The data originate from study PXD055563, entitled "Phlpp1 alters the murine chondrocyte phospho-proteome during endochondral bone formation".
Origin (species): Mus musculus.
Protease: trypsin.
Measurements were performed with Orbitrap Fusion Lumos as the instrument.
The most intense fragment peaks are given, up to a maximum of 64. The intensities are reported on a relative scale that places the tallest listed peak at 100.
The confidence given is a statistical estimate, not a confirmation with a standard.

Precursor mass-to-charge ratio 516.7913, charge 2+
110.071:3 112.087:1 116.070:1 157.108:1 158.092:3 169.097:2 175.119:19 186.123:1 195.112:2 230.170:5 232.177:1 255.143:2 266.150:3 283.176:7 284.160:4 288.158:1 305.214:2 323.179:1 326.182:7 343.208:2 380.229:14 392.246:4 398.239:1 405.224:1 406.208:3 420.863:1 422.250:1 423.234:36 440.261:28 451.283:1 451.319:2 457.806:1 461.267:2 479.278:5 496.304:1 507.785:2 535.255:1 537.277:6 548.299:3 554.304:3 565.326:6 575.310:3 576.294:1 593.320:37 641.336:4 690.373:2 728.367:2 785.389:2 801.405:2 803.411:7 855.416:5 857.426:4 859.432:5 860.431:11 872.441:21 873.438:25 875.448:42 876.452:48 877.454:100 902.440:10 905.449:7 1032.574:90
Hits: {"(tmtpro)-SSNPPAR": 0.98}
Mods: a TMTpro tag on the N-terminus | Theoretical neutral mass: 1031.5684 Da | Precursor mass error: -0.4 ppm | Bond coverage: 5 of 6 | Order not fixed by the main ion series: P5-A6
Ions assigned:
mz,ion
112.087,R-NH3 immonium
157.108,y1-H2O
158.092,y1-NH3
175.119,y1
266.150,int(PPA)
305.214,cleaved tag
326.182,y3-NH3
343.208,y3
392.246,b1
422.250,y4-H2O
423.234,y4-NH3
440.261,y4
451.283,a2
461.267,b2-H2O
479.278,b2
507.785,parent-H2O^2
537.277,y5-NH3
554.304,y5
565.326,a3
575.310,b3-H2O
576.294,b3-NH3
593.320,b3
641.336,y6
690.373,b4
1032.574,parent